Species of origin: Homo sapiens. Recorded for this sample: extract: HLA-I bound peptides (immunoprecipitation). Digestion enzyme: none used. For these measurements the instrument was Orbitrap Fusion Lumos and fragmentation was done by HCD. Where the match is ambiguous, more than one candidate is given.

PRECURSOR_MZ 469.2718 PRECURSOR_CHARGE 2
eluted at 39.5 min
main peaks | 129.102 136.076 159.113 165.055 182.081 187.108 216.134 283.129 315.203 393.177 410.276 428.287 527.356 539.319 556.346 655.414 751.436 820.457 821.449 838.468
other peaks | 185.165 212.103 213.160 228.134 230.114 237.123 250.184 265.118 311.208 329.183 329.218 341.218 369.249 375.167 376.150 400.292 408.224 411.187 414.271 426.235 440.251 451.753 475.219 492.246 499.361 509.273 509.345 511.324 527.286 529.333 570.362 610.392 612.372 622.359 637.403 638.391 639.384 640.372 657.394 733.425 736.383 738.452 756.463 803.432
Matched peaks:
182.081 → y1
283.129 → y2
411.187 → y3
751.436 → y6
838.468 → y7
187.108 → b2
315.203 → b3
428.287 → b4
527.356 → b5
655.414 → b6
756.463 → b7
265.118 → y2-H2O
393.177 → y3-H2O
492.246 → y4-H2O
733.425 → y6-H2O
820.457 → y7-H2O
821.449 → y7-NH3
410.276 → b4-H2O
509.345 → b5-H2O
637.403 → b6-H2O
638.391 → b6-NH3
738.452 → b7-H2O
159.113 → a2
400.292 → a4
499.361 → a5
185.165 → int. IV-CO
212.103 → int. QT-H2O
213.160 → int. IV
216.134 → int. SK
228.134 → int. VQ
230.114 → int. QT
311.208 → int. SKI-H2O
329.183 → int. VQT
329.218 → int. SKI
341.218 → int. IVQ
136.076 → immonium Y
Putative peptide: VSKIVQTY
Confidence: confident
Mods: none
Chemical formula: C43H72N10O13
Error: +1.1 ppm
Explained intensity: 71%
Protein match: Alpha-actinin-1 (ACTN1, P12814)
Position in protein: 575-582
Taxon: Homo sapiens